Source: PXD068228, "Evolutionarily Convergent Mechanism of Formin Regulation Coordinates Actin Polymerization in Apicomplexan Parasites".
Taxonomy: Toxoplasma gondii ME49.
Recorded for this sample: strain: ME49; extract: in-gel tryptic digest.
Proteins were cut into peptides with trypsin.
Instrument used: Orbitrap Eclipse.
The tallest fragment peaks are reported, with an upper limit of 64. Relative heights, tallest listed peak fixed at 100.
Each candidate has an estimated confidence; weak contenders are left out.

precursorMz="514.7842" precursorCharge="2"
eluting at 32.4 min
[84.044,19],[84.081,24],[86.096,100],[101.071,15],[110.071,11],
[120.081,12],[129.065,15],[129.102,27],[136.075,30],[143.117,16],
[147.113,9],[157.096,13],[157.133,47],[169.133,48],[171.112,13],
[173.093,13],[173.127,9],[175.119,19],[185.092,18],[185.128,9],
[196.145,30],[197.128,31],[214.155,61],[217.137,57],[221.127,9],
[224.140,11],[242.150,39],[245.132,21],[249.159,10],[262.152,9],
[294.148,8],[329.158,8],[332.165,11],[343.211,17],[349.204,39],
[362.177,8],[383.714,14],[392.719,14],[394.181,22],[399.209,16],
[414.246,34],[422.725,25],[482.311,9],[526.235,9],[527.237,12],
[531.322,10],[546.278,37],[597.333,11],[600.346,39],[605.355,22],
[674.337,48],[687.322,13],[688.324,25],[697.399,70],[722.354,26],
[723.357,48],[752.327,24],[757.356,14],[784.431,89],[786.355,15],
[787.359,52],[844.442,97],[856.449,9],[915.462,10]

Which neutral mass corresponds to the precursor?
1027.554 Da, calculated as (m/z − 1.00728) × 2.

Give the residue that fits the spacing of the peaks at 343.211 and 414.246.
The separation is 71.035, consistent with alanine (A) at residue mass 71.037.

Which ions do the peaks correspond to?
  175.12 y(1)+ +R
  343.21 y(3)+ +PA
  414.25 y(4)+ +A
  600.35 y(6)+ +SV
  697.40 y(7)+ +P
  349.20 y(7)++
  784.43 y(8)+ +S
  392.72 y(8)++
  245.13 b(2)+ +LM
  332.17 b(3)+ +S
  383.71 y(8)-H2O++
  217.14 a(2)+
  86.10 imm L/I

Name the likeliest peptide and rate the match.
#1 LMSPSVAPAR	almost certain

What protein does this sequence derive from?
Zinc finger (CCCH type) motif-containing protein (TGME49_248270, S8ERX0), residues 16 to 25.

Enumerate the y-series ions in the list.
y1, y3, y4, y6, y7 and y8.

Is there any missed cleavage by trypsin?
Count: 0.

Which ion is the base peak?
The annotation at m/z 86.096 is imm L/I, which stands for the immonium ion of leucine or isoleucine.